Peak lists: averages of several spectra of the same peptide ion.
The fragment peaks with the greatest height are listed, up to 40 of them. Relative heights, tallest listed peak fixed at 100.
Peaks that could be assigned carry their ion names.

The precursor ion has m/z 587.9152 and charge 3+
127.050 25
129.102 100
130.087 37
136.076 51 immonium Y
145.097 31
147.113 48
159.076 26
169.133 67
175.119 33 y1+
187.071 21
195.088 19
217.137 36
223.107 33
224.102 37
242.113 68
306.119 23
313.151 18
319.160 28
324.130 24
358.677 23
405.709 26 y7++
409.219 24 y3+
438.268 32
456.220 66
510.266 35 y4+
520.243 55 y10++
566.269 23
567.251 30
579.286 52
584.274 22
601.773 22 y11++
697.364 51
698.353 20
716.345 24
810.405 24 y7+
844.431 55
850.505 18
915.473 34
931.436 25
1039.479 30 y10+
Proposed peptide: GN[Deamidated]GENSYGGN[Deamidated]GDKTYAR, probability 0.80; GNGEN[Deamidated]SYGGN[Deamidated]GDKTYAR, probability 0.05

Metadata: The sample was obtained from Escherichia coli. Dissociation method: HCD.